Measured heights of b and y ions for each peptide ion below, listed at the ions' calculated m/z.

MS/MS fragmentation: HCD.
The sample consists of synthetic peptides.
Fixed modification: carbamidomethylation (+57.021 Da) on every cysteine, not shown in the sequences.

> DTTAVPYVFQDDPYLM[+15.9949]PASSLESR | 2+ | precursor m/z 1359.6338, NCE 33
175.1190 / 10% y1
217.0819 / 6% b2
262.1510 / 20% y2
318.1296 / 22% b3
389.1667 / 50% b4
391.1936 / 7% y3
488.2351 / 11% b5
504.2776 / 9% y4
678.3417 / 14% y6
846.4316 / 100% y8
847.4196 / 19% b8
993.4670 / 18% y9
1106.5510 / 6% y10
1366.6671 / 43% y12
1596.7211 / 7% y14

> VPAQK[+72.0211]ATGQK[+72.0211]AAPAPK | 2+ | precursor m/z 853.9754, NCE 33
147.1128 / 8% y1
197.1284 / 20% b2
244.1656 / 100% y2
268.1656 / 10% b3
315.2027 / 9% y3
396.2242 / 20% b4
412.2554 / 85% y4
483.2926 / 33% y5
554.3297 / 15% y6
577.3142 / 14% b10^2
596.3402 / 15% b5
612.8328 / 4% b11^2
648.3513 / 1% b12^2
656.3670 / 2% y12^2
667.3774 / 11% b6
720.3963 / 6% y13^2
754.4457 / 13% y7
768.4250 / 5% b7
804.4412 / 32% y15^2
825.4465 / 2% b8
882.5043 / 6% y8
939.5258 / 34% y9
953.5051 / 8% b9
1040.5735 / 60% y10
1111.6106 / 77% y11
1153.6212 / 5% b10
1224.6583 / 6% b11
1295.6954 / 8% b12
1311.7267 / 38% y12
1439.7853 / 7% y13
1463.7853 / 3% b14
1510.8224 / 20% y14
1607.8751 / 2% y15

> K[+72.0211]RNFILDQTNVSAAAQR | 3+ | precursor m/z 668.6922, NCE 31
175.1190 / 33% y1
179.1159 / 1% b2^2
258.6481 / 1% y5^2
303.1775 / 3% y2
309.6715 / 3% b4^2
351.6983 / 1% y7^2
366.2136 / 15% b5^2
374.2146 / 10% y3
422.7556 / 2% b6^2
445.2518 / 16% y4
471.2674 / 7% b3
480.2691 / 7% b7^2
516.2889 / 34% y5
544.2984 / 7% b8^2
594.8222 / 7% b9^2
603.3209 / 100% y6
618.3358 / 20% b4
651.8437 / 2% b10^2
693.8704 / 1% y13^2
701.3779 / 11% b11^2
702.3893 / 23% y7
731.4199 / 42% b5
767.4046 / 2% y14^2
780.4125 / 1% b13^2
816.4323 / 26% y8
824.4261 / 1% y15^2
844.5040 / 36% b6
851.4496 / 1% b15^2
915.4789 / 1% b16^2
917.4799 / 16% y9
959.5309 / 21% b7
1045.5385 / 3% y10
1087.5895 / 13% b8
1160.5654 / 5% y11
1188.6372 / 2% b9
1273.6495 / 1% y12
1302.6801 / 2% b10

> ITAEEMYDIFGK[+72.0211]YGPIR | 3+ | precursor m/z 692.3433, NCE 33
175.1190 / 18% y1
193.1315 / 1% y3^2
215.1390 / 6% b2
286.1761 / 1% b3
288.2030 / 1% y2
385.2558 / 18% y3
403.2320 / 5% y6^2
415.2187 / 4% b4
431.7427 / 2% y7^2
442.2773 / 58% y4
505.2769 / 4% y8^2
544.2613 / 8% b5
605.3406 / 77% y5
675.3018 / 10% b6
805.4567 / 18% y6
838.3651 / 4% b7
862.4781 / 100% y7
953.3921 / 26% b8
1009.5466 / 63% y8
1066.4762 / 4% b9
1122.6306 / 6% y9
1213.5446 / 1% b10
1237.6576 / 9% y10
1400.7208 / 3% y11
1531.7614 / 1% y12

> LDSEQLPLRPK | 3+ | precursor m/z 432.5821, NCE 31
147.1128 / 32% y1
229.1183 / 25% b2
244.1656 / 11% y2
257.1790 / 1% y4^2
305.7054 / 19% y5^2
316.1503 / 6% b3
362.2474 / 2% y6^2
400.2667 / 5% y3
426.2767 / 1% y7^2
445.1929 / 7% b4
490.7980 / 4% y8^2
513.3508 / 9% y4
526.7904 / 1% b9^2
534.3140 / 26% y9^2
573.2515 / 9% b5
591.8275 / 20% y10^2
610.4035 / 100% y5
686.3356 / 1% b6
723.4875 / 13% y6
851.5461 / 5% y7
980.5887 / 1% y8

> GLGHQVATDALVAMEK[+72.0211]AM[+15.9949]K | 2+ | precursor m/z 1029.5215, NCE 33
147.1128 / 58% y1
171.1128 / 12% b2
228.1343 / 20% b3
294.1482 / 47% y2
365.1853 / 87% y3
365.1932 / 87% b4
493.2518 / 100% b5
565.3014 / 25% y4
581.8144 / 11% b12^2
592.3202 / 85% b6
663.3573 / 34% b7
694.3440 / 23% y5
764.4050 / 13% b8
825.3845 / 17% y6
879.4319 / 26% b9
896.4216 / 38% y7
950.4690 / 42% b10
995.4900 / 21% y8
1063.5531 / 35% b11
1162.6215 / 35% b12
1179.6112 / 17% y10
1233.6586 / 34% b13
1294.6382 / 27% y11
1364.6991 / 19% b14
1395.6858 / 26% y12
1466.7229 / 42% y13
1493.7417 / 26% b15
1565.7914 / 26% y14

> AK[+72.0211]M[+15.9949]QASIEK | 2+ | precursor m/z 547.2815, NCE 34
147.1128 / 41% y1
272.1605 / 72% b2
276.1554 / 26% y2
338.1872 / 2% y6^2
389.2395 / 11% y3
409.7075 / 4% b7^2
411.7049 / 2% y7^2
419.1959 / 8% b3
476.2715 / 33% y4
511.7630 / 29% y8^2
547.2545 / 11% b4
547.3086 / 25% y5
618.2916 / 26% b5
675.3672 / 36% y6
818.4077 / 13% b7
822.4026 / 100% y7
1022.5187 / 2% y8

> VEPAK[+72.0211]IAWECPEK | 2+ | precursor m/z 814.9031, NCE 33
147.1128 / 70% y1
229.1183 / 52% b2
276.1554 / 12% y2
326.1711 / 14% b3
373.2082 / 100% y3
397.2082 / 6% b4
597.3243 / 16% b5
710.4083 / 7% b6

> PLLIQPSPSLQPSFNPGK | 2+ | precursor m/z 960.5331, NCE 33
147.1128 / 5% y1
204.1343 / 6% y2
211.1441 / 91% b2
301.1870 / 31% y3
324.2282 / 100% b3
415.2299 / 8% y4
437.3122 / 21% b4
562.2984 / 4% y5
565.3708 / 16% b5
586.3090 / 5% y11^2
649.3304 / 2% y6
746.3832 / 66% y7
874.4418 / 4% y8
1171.6106 / 22% y11
1258.6426 / 8% y12
1355.6954 / 68% y13
1483.7540 / 4% y14
1596.8380 / 3% y15